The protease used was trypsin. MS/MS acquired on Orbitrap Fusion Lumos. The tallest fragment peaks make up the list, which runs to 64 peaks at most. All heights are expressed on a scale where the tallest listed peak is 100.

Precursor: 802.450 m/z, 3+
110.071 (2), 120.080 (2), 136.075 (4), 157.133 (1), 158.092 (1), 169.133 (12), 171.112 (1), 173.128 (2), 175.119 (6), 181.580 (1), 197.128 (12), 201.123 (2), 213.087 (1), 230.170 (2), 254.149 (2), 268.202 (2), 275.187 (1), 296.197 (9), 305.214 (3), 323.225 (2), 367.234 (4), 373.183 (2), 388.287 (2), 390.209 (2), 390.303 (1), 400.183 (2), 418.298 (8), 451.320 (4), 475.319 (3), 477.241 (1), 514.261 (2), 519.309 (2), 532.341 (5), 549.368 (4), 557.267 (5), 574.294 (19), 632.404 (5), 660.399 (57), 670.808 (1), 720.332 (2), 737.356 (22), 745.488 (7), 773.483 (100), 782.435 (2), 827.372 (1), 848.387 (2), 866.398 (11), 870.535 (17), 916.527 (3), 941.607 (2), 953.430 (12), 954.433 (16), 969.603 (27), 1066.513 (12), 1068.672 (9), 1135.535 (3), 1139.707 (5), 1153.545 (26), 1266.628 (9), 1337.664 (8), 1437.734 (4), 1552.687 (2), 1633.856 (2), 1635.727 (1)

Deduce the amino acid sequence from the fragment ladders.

The precursor at m/z 802.450 with charge 3+ has a neutral mass of 2404.328 Da.

y ions: C-terminus first, starting mass water plus a proton (19.018):
y1 175.119: +156.101 = R
y 390.209: +215.090 = a gap consistent with N + T, or Q + S
y 477.241: +87.032 = S
y 574.294: +97.053 = P
y 737.356: +163.062 = Y
y 866.398: +129.042 = E
y 953.430: +87.032 = S
y 1066.513: +113.083 = L/I
y 1153.545: +87.032 = S
y 1266.628: +113.083 = L/I
y 1337.664: +71.036 = A
MH+ exceeds the last y ion by 1067.67, corresponding to a stretch of undetermined residues

Starting from a proton (1.007), the b series reads from the N-terminus:
b1 418.298: +417.291 = L/I with the terminal +304.21
b2 475.319: +57.021 = G
b3 532.341: +57.022 = G
b4 660.399: +128.058 = Q
b5 773.483: +113.084 = L/I
b6 870.535: +97.052 = P
b7 969.603: +99.068 = V
b8 1068.672: +99.069 = V
b9 1139.707: +71.035 = A

Partial sequence: [TMTpro]-LGGQLPVVALSLSEYPS[215.090]R. L is written for L/I.

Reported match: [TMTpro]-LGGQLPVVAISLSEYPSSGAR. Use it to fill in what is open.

215.090 = SGA (calculated 215.091)
The whole peptide comes to 2404.329 Da, against 2404.328 measured.

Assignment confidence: near certain
Identified fragments:
imm Y: 136.075
y1-NH3: 158.092
internal PV-CO: 169.133
internal VA: 171.112
internal IS-CO: 173.128
y1: 175.119
internal PV: 197.128
internal IS: 201.123
internal PVV: 296.197
intact tag: 305.214
internal PVVA: 367.234
y4-NH3: 373.183
y4: 390.209
a1: 390.303
internal PSSGA: 400.183
b1: 418.298
b2: 475.319
y5: 477.241
b3: 532.341
y6-NH3: 557.267
y6: 574.294
a4: 632.404
b4: 660.399
y7-NH3: 720.332
y7: 737.356
a5: 745.488
b5: 773.483
y8-H2O: 848.387
y8: 866.398
b6: 870.535
a7: 941.607
y9: 953.430
b7: 969.603
y10: 1066.513
b8: 1068.672
y11-H2O: 1135.535
b9: 1139.707
y11: 1153.545
y12: 1266.628
y13: 1337.664